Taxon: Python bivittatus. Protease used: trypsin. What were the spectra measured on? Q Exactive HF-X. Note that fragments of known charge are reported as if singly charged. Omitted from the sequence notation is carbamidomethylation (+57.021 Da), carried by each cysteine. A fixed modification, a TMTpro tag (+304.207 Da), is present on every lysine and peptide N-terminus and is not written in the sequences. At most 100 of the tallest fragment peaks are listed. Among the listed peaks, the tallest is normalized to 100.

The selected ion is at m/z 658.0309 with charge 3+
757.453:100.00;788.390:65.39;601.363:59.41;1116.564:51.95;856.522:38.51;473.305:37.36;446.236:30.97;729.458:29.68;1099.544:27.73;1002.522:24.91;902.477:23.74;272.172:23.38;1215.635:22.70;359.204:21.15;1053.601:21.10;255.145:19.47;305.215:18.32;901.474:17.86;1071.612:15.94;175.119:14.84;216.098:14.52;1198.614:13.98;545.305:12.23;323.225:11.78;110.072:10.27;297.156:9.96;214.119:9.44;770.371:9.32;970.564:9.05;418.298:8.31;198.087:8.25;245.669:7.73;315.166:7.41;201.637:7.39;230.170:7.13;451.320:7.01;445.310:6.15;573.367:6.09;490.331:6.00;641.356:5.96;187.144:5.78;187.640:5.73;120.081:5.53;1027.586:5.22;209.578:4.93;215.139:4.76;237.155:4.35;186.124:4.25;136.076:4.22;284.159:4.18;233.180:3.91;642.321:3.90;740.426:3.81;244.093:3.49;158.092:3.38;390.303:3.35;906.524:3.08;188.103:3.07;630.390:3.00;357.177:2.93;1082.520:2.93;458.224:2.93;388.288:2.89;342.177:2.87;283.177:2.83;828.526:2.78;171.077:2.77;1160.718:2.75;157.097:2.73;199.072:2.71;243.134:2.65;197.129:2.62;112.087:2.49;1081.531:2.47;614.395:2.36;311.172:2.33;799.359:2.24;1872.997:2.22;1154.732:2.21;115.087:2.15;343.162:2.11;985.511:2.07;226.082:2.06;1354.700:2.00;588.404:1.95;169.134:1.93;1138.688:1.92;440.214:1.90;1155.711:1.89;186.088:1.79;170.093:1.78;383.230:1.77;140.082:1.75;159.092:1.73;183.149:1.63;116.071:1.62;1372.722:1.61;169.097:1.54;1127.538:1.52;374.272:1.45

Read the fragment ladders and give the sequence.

The 3+ precursor ion, m/z 658.0309, has neutral mass 1971.071 Da.

y series, C-terminal residue first, counted from water plus a proton (19.018):
y1 175.119: +156.101 = R
y2 272.172: +97.053 = P
y3 359.204: +87.032 = S
y4 446.236: +87.032 = S
y5 545.305: +99.069 = V
y7 788.390: +243.085 = a gap (could be D + Q, or E + N, or G + W, in either order)
y8 901.474: +113.084 = L/I
y9 1002.522: +101.048 = T
y10 1116.564: +114.042 = N
y11 1215.635: +99.071 = V
MH+ exceeds the last y ion by 756.44, corresponding to a gap (residues unknown)

b series, N-terminal end first, starting from the mass of a proton (1.007):
b2 473.305: +472.298 = a gap (could be A + P, after taking off the terminal +304.21, in either order)
b3 601.363: +128.058 = Q
b(n) 757.453: +156.090 = a gap (could be R, or G + V, in either order)
b(n) 856.522: +99.069 = V
b(n) 970.564: +114.042 = N
b(n) 1071.612: +101.048 = T

Sequence with mass gaps: [472.298]Q[156.090]VNTL[243.085]VSSPR. Read L as L or I.

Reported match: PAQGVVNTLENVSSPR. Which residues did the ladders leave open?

472.298 = (tmtpro)-PA (calculated 472.297)
156.090 = GV (calculated 156.090)
243.085 = EN (calculated 243.086)
The whole peptide comes to 1971.071 Da, against 1971.071 measured.

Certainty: very strong, 99%
Assignments:
y1: 175.12
y2: 272.17
y3: 359.20
y4: 446.24
y5: 545.31
y7: 788.39
y8: 901.47
y9: 1002.52
y10: 1116.56
y11: 1215.64
b2: 473.31
b3: 601.36
b5: 757.45
b6: 856.52
b7: 970.56
b8: 1071.61
y1-NH3: 158.09
y2-NH3: 255.15
y3-NH3: 342.18
y6-NH3: 642.32
y10-NH3: 1099.54
y11-NH3: 1198.61
y13-NH3: 1354.70
b4-NH3: 641.36
b5-NH3: 740.43
b8-H2O: 1053.60
a1: 374.27
a2: 445.31
a3: 573.37
a5: 729.46
a6: 828.53
internal GV: 157.10
internal QG: 186.09
internal VN-CO: 186.12
internal TL-CO: 187.14
internal NT-CO: 188.10
internal TL-H2O: 197.13
internal NT-H2O: 198.09
internal VN: 214.12
internal TL: 215.14
internal NT: 216.10
internal EN-H2O: 226.08
internal LE: 243.13
internal EN: 244.09
internal VNT-H2O: 297.16
internal VNT: 315.17
internal ENV: 343.16
internal LEN: 357.18
internal NTLE: 458.22
imm. R-NH3: 112.09
cleaved tag: 305.22